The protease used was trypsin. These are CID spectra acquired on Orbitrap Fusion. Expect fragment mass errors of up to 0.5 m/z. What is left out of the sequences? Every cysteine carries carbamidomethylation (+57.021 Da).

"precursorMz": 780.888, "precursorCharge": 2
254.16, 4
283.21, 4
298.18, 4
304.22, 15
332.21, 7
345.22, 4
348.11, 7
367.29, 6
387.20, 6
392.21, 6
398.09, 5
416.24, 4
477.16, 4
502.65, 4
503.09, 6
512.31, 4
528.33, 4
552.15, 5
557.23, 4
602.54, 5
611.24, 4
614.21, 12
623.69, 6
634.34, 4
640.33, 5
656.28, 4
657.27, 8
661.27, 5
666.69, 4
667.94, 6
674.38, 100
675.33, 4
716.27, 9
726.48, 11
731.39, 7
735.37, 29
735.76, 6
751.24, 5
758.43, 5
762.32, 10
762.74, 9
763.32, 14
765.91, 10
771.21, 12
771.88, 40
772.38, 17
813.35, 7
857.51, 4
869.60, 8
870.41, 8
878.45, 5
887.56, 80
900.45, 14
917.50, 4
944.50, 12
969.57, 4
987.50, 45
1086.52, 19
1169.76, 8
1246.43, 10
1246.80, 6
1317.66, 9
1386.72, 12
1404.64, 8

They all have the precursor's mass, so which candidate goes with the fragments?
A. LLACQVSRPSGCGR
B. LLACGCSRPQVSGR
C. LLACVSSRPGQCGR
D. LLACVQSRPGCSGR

Choice C, LLACVSSRPGQCGR. A count of matched b and y ions gives 8 for A, 6 for B, 12 for C and 7 for D.

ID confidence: secure, 99%
What each peak is: 298.18 [b3+], 392.21 [y3+], 557.23 [b5+], 656.28 [y6-H2O+], 657.27 [y6-NH3+], 667.94 [y12++], 674.38 [y6+], 675.33 [y6+ isotope], 731.39 [b7+], 771.88 [precursor-H2O++], 813.35 [y7-NH3+], 869.60 [b8-H2O+], 870.41 [b8-NH3+], 887.56 [b8+], 900.45 [y8-NH3+], 917.50 [y8+], 987.50 [y9-NH3+], 1086.52 [y10-NH3+], 1169.76 [b11+], 1317.66 [y12-NH3+], 1386.72 [b13+]